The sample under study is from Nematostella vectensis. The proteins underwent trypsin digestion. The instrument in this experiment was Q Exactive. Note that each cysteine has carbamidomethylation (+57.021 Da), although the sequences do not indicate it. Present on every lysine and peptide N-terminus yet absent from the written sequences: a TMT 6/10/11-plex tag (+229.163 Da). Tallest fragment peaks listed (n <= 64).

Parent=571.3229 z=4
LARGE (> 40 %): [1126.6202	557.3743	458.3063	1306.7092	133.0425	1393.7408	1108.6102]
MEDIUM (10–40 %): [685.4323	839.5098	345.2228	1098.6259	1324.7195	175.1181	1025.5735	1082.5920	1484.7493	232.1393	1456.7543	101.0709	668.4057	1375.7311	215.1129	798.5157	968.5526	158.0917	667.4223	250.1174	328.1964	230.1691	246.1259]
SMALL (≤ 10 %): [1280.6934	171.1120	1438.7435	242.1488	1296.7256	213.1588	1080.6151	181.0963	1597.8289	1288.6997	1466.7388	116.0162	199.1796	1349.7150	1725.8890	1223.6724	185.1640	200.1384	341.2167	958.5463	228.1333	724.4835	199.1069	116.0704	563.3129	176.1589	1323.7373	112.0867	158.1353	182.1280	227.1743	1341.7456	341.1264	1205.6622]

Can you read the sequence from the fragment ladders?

Neutral precursor mass: 2281.262 Da, from m/z 571.3229 at charge 4+.

y-ion ladder, read starting at the C-terminus, from H2O plus a proton (19.018):
y1 175.1181: +156.1003 = R
y2 232.1393: +57.0212 = G
y3 345.2228: +113.0835 = L/I
y4 458.3063: +113.0835 = L/I
y5 557.3743: +99.0680 = V
y6 685.4323: +128.0580 = Q
y7 798.5157: +113.0834 = L/I
y8 958.5463: +160.0306 = C(+57.02)
MH+ minus the last y ion: 1323.72 = a gap that this step does not resolve

b ions read from the N-terminal end; the starting point is a proton (1.007):
b2 724.4835: +723.4762 = possibly H + K(+229.16), after taking off the terminal +229.16
b3 839.5098: +115.0263 = D
b4 968.5526: +129.0428 = E
b5 1025.5735: +57.0209 = G
b6 1126.6202: +101.0467 = T
b7 1223.6724: +97.0522 = P
b8 1324.7195: +101.0471 = T
b9 1484.7493: +160.0298 = C(+57.02)
b10 1597.8289: +113.0796 = L/I
b11 1725.8890: +128.0601 = Q

These steps get as far as {723.4762}DEGTPTCLQVLLGR, leaving the gaps open. Any L could be I.

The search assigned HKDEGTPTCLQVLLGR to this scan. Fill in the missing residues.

- (+229.16)-HK(+229.16): calculated 723.480, observed 723.4762
Peptide mass: 2281.262 Da (calculated).

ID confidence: 0.99
Ion assignments: imm(Q) 101.07; imm(R-NH3) 112.09; imm(C(cam)) 133.04; y1-NH3 158.09; internal LG 171.11; y1 175.12; internal TP-H2O 181.10; internal VL-CO 185.16; internal TP 199.11; internal LL-CO 199.18; internal QV-CO 200.14; internal VL 213.16; y2-NH3 215.11; internal LL 227.17; internal QV 228.13; whole tag 230.17; y2 232.14; internal LQ 242.15; y3-NH3 328.20; internal LQV 341.22; y3 345.22; y4 458.31; y5 557.37; y6-NH3 668.41; y6 685.43; b2 724.48; y7 798.52; b3 839.51; y8 958.55; b4 968.55; b5 1025.57; a6 1098.63; b6-H2O 1108.61; b6 1126.62; b7-H2O 1205.66; b7 1223.67; a8 1296.73; b8-H2O 1306.71; b8 1324.72; a9 1456.75; b9-H2O 1466.74; b9 1484.75; b10 1597.83; b11 1725.89